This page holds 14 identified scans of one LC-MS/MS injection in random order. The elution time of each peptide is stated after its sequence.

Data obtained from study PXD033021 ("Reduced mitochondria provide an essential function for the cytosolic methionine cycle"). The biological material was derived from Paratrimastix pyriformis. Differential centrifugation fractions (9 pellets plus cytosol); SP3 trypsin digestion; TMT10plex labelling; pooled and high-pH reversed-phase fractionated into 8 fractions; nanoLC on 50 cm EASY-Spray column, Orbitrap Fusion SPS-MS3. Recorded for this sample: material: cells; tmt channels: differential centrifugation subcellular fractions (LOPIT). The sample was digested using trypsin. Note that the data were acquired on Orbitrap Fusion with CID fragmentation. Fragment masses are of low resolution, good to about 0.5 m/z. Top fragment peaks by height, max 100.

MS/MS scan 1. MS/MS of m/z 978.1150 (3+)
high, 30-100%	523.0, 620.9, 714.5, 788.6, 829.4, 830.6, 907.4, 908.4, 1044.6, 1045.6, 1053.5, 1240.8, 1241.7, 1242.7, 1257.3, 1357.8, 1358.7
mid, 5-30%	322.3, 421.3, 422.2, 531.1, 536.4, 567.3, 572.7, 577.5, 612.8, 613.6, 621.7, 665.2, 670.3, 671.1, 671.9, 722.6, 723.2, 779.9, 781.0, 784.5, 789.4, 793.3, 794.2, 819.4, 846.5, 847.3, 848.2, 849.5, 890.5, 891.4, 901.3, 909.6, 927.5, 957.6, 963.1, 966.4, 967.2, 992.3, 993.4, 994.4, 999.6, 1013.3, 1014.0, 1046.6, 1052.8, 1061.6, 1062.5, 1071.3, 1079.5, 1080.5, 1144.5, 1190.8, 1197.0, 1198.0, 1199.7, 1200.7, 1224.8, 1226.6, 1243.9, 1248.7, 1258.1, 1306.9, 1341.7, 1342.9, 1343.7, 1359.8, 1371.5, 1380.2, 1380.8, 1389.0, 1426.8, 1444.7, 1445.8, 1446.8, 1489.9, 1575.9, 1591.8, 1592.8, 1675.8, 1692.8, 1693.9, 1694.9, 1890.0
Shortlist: {"(tmt)-SYSFDYSYDSFTPVHNQEDVFR": 0.99}
Peak annotations: 1240.8: y10; 1241.7: y10 M+1; 829.4: b5; 620.9: y10^2+; 907.4: y7; 523.0: y8^2+; 830.6: b5 M+1; 1044.6: y8; 788.6: y13^2+; 1357.8: b9; 1045.6: y8 M+1; 714.5: b4; 992.3: b6; 421.3: y3; 1693.9: b12 M+1; 1079.5: b7; 1692.8: b12; 847.3: b12^2+; 1061.6: b7-H2O or b16-H2O^2+; 1341.7: y11; 793.3: y6; 1052.8: y17^2+; 536.4: y4; 1444.7: b10; 422.2: y3 M+1; 1575.9: y13; 665.2: y5; 794.2: y6 M+1; 567.3: b3; 927.5: y15^2+; 322.3: y2; 1591.8: b11; 890.5: y7-NH3
Recorded at 120.5 min

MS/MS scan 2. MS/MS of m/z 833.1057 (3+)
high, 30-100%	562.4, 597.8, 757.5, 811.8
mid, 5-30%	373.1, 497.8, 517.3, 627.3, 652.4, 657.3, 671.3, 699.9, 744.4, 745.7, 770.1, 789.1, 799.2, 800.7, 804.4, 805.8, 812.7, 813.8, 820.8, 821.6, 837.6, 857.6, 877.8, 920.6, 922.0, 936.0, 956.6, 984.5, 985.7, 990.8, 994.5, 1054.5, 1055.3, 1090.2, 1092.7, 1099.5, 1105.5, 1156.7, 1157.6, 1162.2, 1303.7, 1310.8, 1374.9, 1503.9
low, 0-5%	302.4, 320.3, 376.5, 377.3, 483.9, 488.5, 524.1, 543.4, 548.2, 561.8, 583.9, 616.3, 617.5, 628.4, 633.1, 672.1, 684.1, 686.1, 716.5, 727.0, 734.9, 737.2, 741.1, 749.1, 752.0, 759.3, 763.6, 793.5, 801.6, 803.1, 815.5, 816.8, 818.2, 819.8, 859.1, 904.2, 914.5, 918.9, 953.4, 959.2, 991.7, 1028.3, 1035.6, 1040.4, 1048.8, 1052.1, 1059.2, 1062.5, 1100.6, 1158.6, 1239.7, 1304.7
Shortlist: {"(tmt)-ATDVQIHEAFGDM(ox)PLPEILR": 0.99}
Peak annotations: 811.8: y14-H2O^2+; 597.8: b9^2+; 757.5: b12^2+; 562.4: b8^2+; 671.3: b10^2+; 936.0: b15^2+; 857.6: b6; 1156.7: y10; 984.5: y8 or b16^2+; 627.3: y5; 744.4: b5; 497.8: b7^2+; 699.9: b11^2+; 517.3: b3; 1303.7: y11; 1374.9: y12; 1162.2: b19^2+; 1099.5: y9; 837.6: y7; 652.4: y11^2+; 1503.9: y13; 1157.6: y10 M+1; 994.5: b7; 616.3: b4; 1304.7: y11 M+1; 628.4: y5 M+1; 1100.6: y9 M+1
Recorded at 121.7 min

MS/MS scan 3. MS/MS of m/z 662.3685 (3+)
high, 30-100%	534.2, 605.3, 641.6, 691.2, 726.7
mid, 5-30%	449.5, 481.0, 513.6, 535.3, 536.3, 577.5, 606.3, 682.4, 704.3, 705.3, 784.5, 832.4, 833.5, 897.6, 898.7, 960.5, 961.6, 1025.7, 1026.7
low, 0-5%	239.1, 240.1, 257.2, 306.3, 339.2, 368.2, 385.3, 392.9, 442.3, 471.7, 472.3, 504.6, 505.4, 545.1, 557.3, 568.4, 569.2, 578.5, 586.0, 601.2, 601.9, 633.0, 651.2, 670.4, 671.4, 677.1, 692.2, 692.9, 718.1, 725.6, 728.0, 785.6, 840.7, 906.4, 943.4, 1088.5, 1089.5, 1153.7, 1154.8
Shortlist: {"(tmt)-VLDINLQQQVAPMMR": 0.99}
Peak annotations: 691.2: b10^2+; 726.7: b11^2+; 534.2: y4; 605.3: y5; 641.6: b9^2+; 535.3: y4 M+1; 704.3: y6; 606.3: y5 M+1; 577.5: b8^2+; 784.5: b5; 449.5: b6^2+; 897.6: b6; 1025.7: b7; 832.4: y7; 705.3: y6 M+1; 960.5: y8; 898.7: b6 M+1; 481.0: y8^2+; 785.6: b5 M+1; 557.3: b3; 670.4: b4; 671.4: b4 M+1; 1088.5: y9
Recorded at 133.6 min

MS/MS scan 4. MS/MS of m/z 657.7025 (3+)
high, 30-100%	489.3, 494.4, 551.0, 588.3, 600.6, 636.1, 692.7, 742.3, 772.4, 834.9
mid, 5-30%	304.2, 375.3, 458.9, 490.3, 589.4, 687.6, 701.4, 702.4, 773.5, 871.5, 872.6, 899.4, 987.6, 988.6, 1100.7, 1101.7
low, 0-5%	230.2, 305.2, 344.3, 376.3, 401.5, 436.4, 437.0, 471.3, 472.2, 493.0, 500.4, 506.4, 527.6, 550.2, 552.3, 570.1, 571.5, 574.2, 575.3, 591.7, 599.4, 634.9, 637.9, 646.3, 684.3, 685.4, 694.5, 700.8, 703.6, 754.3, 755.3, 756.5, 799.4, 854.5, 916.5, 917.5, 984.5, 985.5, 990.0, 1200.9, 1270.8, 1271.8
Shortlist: {"(tmt)-MNVLNDALVAIVNAER": 0.99}
Peak annotations: 600.6: b9^2+; 636.1: b10^2+; 551.0: b8^2+; 692.7: b11^2+; 742.3: b12^2+; 494.4: b7^2+; 772.4: y7; 588.3: y5; 834.9: b14^2+; 489.3: y4; 701.4: y6; 871.5: y8; 702.4: y6 M+1; 589.4: y5 M+1; 987.6: b7; 458.9: b6^2+; 872.6: y8 M+1; 304.2: y2; 490.3: y4 M+1; 1100.7: b8; 988.6: b7 M+1; 687.6: b4; 899.4: b6-NH3; 375.3: y3; 436.4: y8^2+; 574.2: b3; 755.3: y7-NH3; 493.0: y9^2+; 984.5: y9; 472.2: y4-NH3; 916.5: b6; 756.5: y7-NH3 M+1; 376.3: y3 M+1; 917.5: b6 M+1; 575.3: b3 M+1
Recorded at 164.5 min

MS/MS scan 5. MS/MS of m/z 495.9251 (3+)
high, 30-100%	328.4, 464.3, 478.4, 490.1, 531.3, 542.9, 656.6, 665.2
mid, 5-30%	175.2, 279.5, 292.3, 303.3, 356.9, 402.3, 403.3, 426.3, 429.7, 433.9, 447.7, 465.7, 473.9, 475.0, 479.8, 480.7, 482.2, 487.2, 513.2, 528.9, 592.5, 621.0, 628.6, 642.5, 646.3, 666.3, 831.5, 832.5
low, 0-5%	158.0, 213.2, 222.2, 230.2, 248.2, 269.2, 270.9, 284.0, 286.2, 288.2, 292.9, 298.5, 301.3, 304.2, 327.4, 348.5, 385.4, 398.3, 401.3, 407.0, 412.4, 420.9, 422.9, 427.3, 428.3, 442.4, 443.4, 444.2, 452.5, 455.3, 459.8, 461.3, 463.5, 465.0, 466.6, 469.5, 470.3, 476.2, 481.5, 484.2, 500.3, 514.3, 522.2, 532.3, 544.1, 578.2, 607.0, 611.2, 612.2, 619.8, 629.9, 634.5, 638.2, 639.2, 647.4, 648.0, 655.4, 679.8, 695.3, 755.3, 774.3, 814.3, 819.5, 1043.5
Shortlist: {"(tmt)-GRPDGQDEVGAR": 0.99}
Peak annotations: 328.4: b4^2+; 478.4: b7^2+; 542.9: b8^2+; 490.1: precursor-H2O^3+; 656.6: b11^2+; 531.3: y5; 621.0: b10^2+; 831.5: y8; 402.3: y4; 592.5: b9^2+; 646.3: y6; 832.5: y8 M+1; 426.3: b2-NH3; 303.3: y3; 175.2: y1; 473.9: y9^2+; 403.3: y4 M+1; 532.3: y5 M+1; 420.9: b6^2+; 427.3: b2-NH3 M+1; 647.4: y6 M+1; 655.4: b4
Recorded at 32.9 min

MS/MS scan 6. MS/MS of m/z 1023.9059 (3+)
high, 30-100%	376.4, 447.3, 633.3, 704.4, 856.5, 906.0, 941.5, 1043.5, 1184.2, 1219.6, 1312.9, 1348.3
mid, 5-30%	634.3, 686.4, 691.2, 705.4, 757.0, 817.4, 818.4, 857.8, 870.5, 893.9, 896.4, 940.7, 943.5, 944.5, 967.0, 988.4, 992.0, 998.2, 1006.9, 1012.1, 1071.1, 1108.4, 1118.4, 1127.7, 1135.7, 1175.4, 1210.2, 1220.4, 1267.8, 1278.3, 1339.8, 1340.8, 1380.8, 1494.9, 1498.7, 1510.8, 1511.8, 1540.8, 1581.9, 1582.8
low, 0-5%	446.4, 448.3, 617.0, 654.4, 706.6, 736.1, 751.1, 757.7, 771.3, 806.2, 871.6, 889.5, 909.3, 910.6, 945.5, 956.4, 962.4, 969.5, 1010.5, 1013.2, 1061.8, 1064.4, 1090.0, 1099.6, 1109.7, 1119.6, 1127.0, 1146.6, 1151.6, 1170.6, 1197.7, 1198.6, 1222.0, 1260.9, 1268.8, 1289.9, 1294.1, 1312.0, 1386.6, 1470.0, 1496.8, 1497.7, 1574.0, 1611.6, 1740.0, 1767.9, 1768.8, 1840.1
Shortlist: {"(tmt)-SQLQAVSPNITQDQALESLLAWAK(tmt)": 0.99}
Peak annotations: 856.5: b6; 1219.6: b21^2+; 633.3: y3; 906.0: b15^2+; 447.3: y2; 704.4: y4; 376.4: y1; 1118.4: b19-H2O^2+; 943.5: b7; 1006.9: y16-H2O^2+ or y16-NH3^2+; 817.4: y5; 705.4: y4 M+1; 634.3: y3 M+1; 944.5: b7 M+1; 1267.8: b10; 686.4: b4; 1210.2: b21-H2O^2+; 818.4: y5 M+1; 870.5: b14^2+; 1268.8: b10 M+1; 1496.8: b12; 448.3: y2 M+1; 1146.6: y8; 1574.0: y12; 1497.7: b12 M+1; 1740.0: b14
Recorded at 169.0 min

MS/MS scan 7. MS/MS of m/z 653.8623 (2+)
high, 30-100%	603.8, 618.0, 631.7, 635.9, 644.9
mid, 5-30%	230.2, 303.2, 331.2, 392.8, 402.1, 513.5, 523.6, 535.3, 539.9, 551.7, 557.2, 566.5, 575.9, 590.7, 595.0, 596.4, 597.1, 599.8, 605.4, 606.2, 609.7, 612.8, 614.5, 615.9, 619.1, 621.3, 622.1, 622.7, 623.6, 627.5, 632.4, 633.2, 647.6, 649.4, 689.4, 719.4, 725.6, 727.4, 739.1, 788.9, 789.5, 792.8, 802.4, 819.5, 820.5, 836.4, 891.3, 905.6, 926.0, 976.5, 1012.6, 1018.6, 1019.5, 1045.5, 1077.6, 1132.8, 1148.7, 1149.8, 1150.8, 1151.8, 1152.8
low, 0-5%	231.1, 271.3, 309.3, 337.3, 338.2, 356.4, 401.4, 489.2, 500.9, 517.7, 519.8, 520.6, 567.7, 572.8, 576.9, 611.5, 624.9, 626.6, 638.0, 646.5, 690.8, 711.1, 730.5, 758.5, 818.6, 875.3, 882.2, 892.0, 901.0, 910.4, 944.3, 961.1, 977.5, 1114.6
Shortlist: {"(tmt)-TASETTAQLR": 0.99}
Peak annotations: 644.9: precursor-H2O^2+; 618.0: b4; 976.5: y9; 689.4: y6; 402.1: b2; 891.3: b7; 820.5: b6; 905.6: y8; 1019.5: b8; 1132.8: b9; 802.4: b6-H2O; 619.1: b4 M+1; 331.2: b1; 303.2: a1; 719.4: b5; 489.2: b3; 1114.6: b9-H2O; 818.6: y7; 977.5: y9 M+1
Recorded at 48.0 min

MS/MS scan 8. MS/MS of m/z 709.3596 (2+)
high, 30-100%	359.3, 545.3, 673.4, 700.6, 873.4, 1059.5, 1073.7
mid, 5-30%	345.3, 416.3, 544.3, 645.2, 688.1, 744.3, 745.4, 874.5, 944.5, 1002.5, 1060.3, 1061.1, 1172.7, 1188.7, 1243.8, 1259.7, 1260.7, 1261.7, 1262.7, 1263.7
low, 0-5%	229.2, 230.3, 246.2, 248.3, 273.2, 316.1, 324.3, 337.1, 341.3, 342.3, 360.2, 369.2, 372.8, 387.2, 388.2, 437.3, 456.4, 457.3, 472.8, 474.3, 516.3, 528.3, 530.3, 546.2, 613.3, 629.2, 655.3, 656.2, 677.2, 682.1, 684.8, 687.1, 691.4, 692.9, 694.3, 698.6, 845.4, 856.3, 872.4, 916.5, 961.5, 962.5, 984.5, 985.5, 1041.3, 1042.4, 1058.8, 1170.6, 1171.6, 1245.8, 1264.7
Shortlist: {"(tmt)-DAQEAEADLAR": 0.99}
Peak annotations: 1059.5: b8; 359.3: y3; 673.4: b4; 873.4: b6; 700.6: precursor-H2O^2+; 1073.7: y10; 545.3: y5; 745.4: y7; 345.3: b1; 1243.8: b10; 544.3: b3; 744.3: b5; 874.5: y8; 944.5: b7; 1172.7: b9; 416.3: b2; 1002.5: y9; 645.2: a4; 985.5: y9-NH3; 388.2: a2; 360.2: y3 M+1; 342.3: y3-NH3; 845.4: a6; 273.2: y5^2+; 1042.4: b8-NH3; 516.3: a3; 457.3: y4-NH3; 229.2: y2-NH3; 474.3: y4; 246.2: y2; 546.2: y5 M+1
Recorded at 64.2 min

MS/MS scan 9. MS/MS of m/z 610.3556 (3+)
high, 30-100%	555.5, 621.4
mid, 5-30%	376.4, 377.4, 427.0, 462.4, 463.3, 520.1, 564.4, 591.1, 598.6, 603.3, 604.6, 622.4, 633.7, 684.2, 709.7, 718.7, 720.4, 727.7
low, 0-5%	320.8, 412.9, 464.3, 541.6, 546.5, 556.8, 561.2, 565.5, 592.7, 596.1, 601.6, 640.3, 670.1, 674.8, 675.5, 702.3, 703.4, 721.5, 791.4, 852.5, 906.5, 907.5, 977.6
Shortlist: {"(tmt)-ATTHLVADAVGTSK(tmt)": 0.99}
Peak annotations: 555.5: b9^2+; 621.4: y4; 633.7: b11^2+; 520.1: b8^2+; 684.2: b12^2+; 463.3: y2; 727.7: b13^2+; 376.4: y1; 718.7: b13-H2O^2+; 603.3: y4-H2O; 564.4: y3; 427.0: b6^2+; 462.4: b7^2+; 720.4: y5; 674.8: b12-H2O^2+; 565.5: y3 M+1; 721.5: y5 M+1; 320.8: b4^2+; 464.3: y2 M+1; 906.5: y7; 977.6: y8; 907.5: y7 M+1; 852.5: b6; 640.3: b4
Recorded at 74.5 min

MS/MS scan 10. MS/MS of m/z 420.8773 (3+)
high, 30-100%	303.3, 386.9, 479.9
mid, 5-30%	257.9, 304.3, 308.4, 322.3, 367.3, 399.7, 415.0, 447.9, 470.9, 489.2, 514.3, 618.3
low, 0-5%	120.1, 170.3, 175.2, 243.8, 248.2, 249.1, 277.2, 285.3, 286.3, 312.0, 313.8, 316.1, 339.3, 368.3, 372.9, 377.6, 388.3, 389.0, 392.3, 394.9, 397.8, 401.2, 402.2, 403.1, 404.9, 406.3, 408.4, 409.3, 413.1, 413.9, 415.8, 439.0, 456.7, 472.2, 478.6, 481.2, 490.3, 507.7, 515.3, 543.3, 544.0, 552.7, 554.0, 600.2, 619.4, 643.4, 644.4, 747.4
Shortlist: {"(tmt)-HFEEADQR": 0.99}
Peak annotations: 479.9: b6^2+; 303.3: y2; 386.9: b4^2+; 322.3: b3^2+; 367.3: b1; 618.3: y5; 415.0: precursor-H2O^3+; 489.2: y4; 470.9: b6-H2O^2+; 514.3: b2; 447.9: y7^2+; 257.9: b2^2+; 643.4: b3; 619.4: y5 M+1; 368.3: b1 M+1; 175.2: y1; 120.1: immonium F; 747.4: y6; 515.3: b2 M+1; 490.3: y4 M+1; 644.4: b3 M+1
Recorded at 34.7 min

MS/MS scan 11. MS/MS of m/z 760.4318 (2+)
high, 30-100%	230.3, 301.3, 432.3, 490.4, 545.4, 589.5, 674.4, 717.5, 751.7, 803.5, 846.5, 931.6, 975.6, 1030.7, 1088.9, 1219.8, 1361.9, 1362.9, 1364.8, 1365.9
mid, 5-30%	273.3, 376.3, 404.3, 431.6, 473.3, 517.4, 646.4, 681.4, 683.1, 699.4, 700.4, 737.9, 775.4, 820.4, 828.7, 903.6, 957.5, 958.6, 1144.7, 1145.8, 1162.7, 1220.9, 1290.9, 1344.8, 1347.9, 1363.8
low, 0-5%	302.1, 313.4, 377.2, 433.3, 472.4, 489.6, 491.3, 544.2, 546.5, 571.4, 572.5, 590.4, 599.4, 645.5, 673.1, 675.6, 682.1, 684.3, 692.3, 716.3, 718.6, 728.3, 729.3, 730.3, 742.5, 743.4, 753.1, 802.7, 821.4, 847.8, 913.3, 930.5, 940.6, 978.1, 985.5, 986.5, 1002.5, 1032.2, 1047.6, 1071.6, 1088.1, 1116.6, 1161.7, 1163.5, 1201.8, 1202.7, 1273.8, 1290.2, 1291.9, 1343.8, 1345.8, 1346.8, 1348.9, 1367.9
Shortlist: {"(tmt)-AMIEEQVNK(tmt)": 0.99}
Peak annotations: 751.7: precursor-H2O^2+; 975.6: y6; 674.4: b4; 931.6: b6; 432.3: b2; 846.5: y5; 490.4: y2; 1088.9: y7; 803.5: b5; 1030.7: b7; 717.5: y4; 545.4: b3; 1219.8: y8; 589.5: y3; 301.3: b1; 376.3: y1; 1144.7: b8; 517.4: a3; 1145.8: b8 M+1; 404.3: a2; 273.3: a1; 700.4: y4-NH3; 473.3: y2-NH3; 903.6: a6; 1220.9: y8 M+1; 957.5: y6-H2O; 433.3: b2 M+1; 718.6: y4 M+1; 491.3: y2 M+1; 546.5: b3 M+1; 472.4: y2-H2O; 1071.6: y7-NH3; 590.4: y3 M+1; 377.2: y1 M+1
Recorded at 79.0 min

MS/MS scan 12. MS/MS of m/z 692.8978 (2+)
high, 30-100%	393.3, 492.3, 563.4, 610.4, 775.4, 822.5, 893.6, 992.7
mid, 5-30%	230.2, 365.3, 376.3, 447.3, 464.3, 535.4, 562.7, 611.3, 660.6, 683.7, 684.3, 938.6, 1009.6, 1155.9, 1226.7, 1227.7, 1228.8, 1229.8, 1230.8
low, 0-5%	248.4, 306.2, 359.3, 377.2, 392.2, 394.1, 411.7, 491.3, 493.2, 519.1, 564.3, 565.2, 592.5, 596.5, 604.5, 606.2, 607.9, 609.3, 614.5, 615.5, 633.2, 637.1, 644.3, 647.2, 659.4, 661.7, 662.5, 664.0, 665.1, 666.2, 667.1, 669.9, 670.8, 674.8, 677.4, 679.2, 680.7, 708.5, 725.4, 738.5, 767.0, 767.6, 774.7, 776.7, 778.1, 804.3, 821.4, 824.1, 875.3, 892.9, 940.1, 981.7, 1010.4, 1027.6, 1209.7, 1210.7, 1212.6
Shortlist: {"(tmt)-YVAPDYAK(tmt)": 0.99}
Peak annotations: 822.5: y5; 610.4: y3; 563.4: b3; 775.4: b5; 893.6: y6; 492.3: b2; 393.3: b1; 992.7: y7; 376.3: y1; 464.3: a2; 365.3: a1; 1009.6: b7; 447.3: y2; 611.3: y3 M+1; 660.6: b4; 938.6: b6; 535.4: a3; 564.3: b3 M+1; 725.4: y4; 493.2: b2 M+1; 394.1: b1 M+1; 661.7: b4 M+1; 377.2: y1 M+1; 1010.4: b7 M+1
Recorded at 78.2 min

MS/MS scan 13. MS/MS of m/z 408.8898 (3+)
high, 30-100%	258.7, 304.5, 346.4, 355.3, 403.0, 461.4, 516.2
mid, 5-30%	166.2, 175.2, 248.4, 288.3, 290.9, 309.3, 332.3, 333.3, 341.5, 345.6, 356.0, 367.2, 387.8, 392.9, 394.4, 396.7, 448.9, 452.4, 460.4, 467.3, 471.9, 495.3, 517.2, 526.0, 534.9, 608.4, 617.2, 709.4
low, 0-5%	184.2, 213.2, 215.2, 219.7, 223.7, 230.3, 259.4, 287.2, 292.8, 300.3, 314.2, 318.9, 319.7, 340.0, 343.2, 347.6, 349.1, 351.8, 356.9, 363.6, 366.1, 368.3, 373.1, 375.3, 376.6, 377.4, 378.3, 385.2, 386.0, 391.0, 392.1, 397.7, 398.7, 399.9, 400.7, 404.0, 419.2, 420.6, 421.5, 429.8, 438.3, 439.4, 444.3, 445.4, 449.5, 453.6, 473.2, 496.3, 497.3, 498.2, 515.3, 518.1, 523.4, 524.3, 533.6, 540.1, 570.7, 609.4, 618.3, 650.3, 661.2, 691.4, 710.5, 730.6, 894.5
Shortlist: {"(tmt)-HAGLTPDER": 0.99}
Peak annotations: 304.5: b4^2+; 403.0: precursor-H2O^3+; 516.2: y4; 461.4: b7^2+; 346.4: b5-H2O^2+; 355.3: b5^2+; 258.7: y4^2+; 452.4: b7-H2O^2+; 309.3: y5^2+; 467.3: a3; 617.2: y5; 608.4: b4; 495.3: b3; 248.4: b3^2+; 517.2: y4 M+1; 709.4: b5; 367.2: b1; 394.4: y7^2+; 175.2: y1; 419.2: y3; 609.4: b4 M+1; 429.8: y8^2+; 438.3: b2; 618.3: y5 M+1; 710.5: b5 M+1; 368.3: b1 M+1; 496.3: b3 M+1
Recorded at 36.4 min

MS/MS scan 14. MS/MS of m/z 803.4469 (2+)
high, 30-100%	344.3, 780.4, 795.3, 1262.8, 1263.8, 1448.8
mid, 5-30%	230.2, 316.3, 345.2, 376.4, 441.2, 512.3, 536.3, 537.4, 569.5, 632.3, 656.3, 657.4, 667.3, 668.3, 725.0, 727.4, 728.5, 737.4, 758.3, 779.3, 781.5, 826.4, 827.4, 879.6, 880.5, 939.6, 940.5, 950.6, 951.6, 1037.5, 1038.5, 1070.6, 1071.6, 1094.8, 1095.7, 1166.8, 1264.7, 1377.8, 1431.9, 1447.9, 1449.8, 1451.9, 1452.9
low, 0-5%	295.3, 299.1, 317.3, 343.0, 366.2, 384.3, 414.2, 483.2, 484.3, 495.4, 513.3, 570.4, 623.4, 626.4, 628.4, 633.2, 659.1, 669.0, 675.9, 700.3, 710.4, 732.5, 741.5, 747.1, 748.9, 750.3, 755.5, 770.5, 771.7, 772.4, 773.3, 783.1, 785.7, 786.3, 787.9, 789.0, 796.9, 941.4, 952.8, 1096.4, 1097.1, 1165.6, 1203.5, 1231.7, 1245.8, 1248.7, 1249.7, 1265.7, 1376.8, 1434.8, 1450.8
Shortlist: {"(tmt)-NPAGSAVLMC(cam)K(tmt)": 0.99}
Peak annotations: 344.3: b1; 1262.8: y10; 780.4: y4; 667.3: y3; 536.3: y2; 727.4: b6; 1094.8: y8; 826.4: b7; 376.4: y1; 632.3: y10^2+; 668.3: y3 M+1; 939.6: b8; 879.6: y5; 537.4: y2 M+1; 656.3: b5; 728.5: b6 M+1; 316.3: a1; 512.3: b3; 441.2: b2; 569.5: b4; 1070.6: b9; 1037.5: y7; 950.6: y6; 484.3: a3; 1245.8: y10-NH3; 1165.6: y9; 628.4: a5; 710.4: b6-NH3; 495.4: b3-NH3; 570.4: b4 M+1
Recorded at 86.6 min